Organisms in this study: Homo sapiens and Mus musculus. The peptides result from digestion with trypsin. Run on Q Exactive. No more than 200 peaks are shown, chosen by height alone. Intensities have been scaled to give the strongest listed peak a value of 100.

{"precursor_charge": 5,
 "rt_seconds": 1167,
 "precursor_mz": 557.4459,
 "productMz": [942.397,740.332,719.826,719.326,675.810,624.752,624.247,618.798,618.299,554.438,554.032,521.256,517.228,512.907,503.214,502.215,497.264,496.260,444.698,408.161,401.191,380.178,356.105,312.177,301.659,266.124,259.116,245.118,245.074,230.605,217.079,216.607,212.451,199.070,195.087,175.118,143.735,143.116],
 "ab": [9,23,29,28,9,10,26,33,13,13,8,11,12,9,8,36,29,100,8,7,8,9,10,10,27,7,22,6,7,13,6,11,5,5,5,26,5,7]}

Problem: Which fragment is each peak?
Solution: 496.260 y4, 502.215 b9++, 497.264 y4 isotope, 719.826 y12++ isotope, 719.326 y12++, 175.118 y1, 624.247 b11++, 259.116 b5++, 230.605 b4++, 618.299 y10++, 517.228 b5, 521.256 y8++, 624.752 b11++ isotope, 312.177 y2, 380.178 b7++, 512.907 y13+++, 675.810 y11++, 444.698 b8++, 554.032 parent-NH3^5, 266.124 b2, 245.074 internal ED, 217.079 internal ED-CO, 195.087 internal GH

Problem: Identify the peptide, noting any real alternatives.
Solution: HQGHGIEEDEDVSDGHHHRDPSHR, confident

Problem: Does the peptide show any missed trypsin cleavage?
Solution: Missed cleavages: 1; C-terminal to R19.